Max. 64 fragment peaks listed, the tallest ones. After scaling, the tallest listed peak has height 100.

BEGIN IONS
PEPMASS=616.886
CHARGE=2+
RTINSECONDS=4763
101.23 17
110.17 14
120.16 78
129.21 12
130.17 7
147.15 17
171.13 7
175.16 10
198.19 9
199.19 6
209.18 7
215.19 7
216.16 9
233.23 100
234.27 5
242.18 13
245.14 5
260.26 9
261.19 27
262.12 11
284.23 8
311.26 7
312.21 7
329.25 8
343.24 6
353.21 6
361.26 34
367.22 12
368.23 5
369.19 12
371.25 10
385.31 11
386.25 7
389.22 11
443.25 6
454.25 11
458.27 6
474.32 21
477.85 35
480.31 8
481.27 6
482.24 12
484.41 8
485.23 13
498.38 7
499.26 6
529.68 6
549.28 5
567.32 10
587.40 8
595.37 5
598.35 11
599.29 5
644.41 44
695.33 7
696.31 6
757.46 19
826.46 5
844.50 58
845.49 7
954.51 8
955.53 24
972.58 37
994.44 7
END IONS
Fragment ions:
147.15: y1
233.23: a2
242.18: y2-H2O
260.26: y2
261.19: b2
343.24: y3-H2O
361.26: y3 or a3
371.25: b3-H2O
389.22: b3
458.27: b4-H2O
474.32: y4
477.85: y9-H2O++
587.40: y5
644.41: y6
757.46: y7
826.46: y8-H2O
844.50: y8
845.49: y8 13C
954.51: y9-H2O
955.53: b9-H2O or y9-NH3
972.58: y9
Ranking: {"FLQSLGLITIK": "tentative, 50%", "FLQSIGLITIK": "tentative, 50%"}
Leucine and isoleucine cannot be told apart here.

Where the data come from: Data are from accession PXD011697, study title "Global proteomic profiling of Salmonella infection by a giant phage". Species of origin: Salmonella phage SPN3US. The proteins had been digested by trypsin. Note that the instrument was Orbitrap Fusion Lumos. Expect fragment mass errors of up to 0.5 m/z.